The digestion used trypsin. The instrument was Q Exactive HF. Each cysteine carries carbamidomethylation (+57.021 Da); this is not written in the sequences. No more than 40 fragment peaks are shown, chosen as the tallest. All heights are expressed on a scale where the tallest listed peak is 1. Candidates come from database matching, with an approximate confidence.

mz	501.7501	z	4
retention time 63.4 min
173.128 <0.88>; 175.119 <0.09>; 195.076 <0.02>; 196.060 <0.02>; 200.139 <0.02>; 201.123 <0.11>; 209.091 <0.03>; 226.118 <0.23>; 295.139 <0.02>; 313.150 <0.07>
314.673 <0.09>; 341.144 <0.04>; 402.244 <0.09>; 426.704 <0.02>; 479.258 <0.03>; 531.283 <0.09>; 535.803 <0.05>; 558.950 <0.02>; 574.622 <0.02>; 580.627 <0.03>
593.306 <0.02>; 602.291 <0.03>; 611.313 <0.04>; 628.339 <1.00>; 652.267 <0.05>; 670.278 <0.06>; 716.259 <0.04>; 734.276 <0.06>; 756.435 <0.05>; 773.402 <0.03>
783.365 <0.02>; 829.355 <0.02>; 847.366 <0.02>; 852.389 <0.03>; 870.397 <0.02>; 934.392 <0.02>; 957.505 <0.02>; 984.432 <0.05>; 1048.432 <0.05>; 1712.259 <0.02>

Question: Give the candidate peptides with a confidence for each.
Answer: SIEM[Oxidation]GREDLSNKPENIR
Confidence in the match: very strong
Other candidates: -

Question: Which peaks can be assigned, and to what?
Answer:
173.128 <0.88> [a2]; 175.119 <0.09> [y1]; 195.076 <0.02> [?]; 196.060 <0.02> [?]; 200.139 <0.02> [?]; 201.123 <0.11> [b2]; 209.091 <0.03> [?]; 226.118 <0.23> [?]; 295.139 <0.02> [?]; 313.150 <0.07> [?]
314.673 <0.09> [y5++]; 341.144 <0.04> [internal PEN]; 402.244 <0.09> [y3]; 426.704 <0.02> [?]; 479.258 <0.03> [y8++]; 531.283 <0.09> [y4]; 535.803 <0.05> [y9++]; 558.950 <0.02> [y14+++]; 574.622 <0.02> [?]; 580.627 <0.03> [?]
593.306 <0.02> [y10++]; 602.291 <0.03> [?]; 611.313 <0.04> [y5-NH3]; 628.339 <1.00> [y5]; 652.267 <0.05> [?]; 670.278 <0.06> [?]; 716.259 <0.04> [?]; 734.276 <0.06> [?]; 756.435 <0.05> [y6]; 773.402 <0.03> [?]
783.365 <0.02> [?]; 829.355 <0.02> [?]; 847.366 <0.02> [?]; 852.389 <0.03> [?]; 870.397 <0.02> [b8-CH4SO]; 934.392 <0.02> [b8]; 957.505 <0.02> [y8]; 984.432 <0.05> [?]; 1048.432 <0.05> [?]; 1712.259 <0.02> [?]

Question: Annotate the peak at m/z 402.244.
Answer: The ion at m/z 402.244 is y3, corresponding to the last 3 residues (NIR), charge 1+.

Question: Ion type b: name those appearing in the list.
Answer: b2 and b8.

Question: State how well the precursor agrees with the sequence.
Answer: The error is -1.4 ppm relative to the theoretical m/z of 501.7508.

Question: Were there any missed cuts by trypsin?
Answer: 1 skipped, after R6.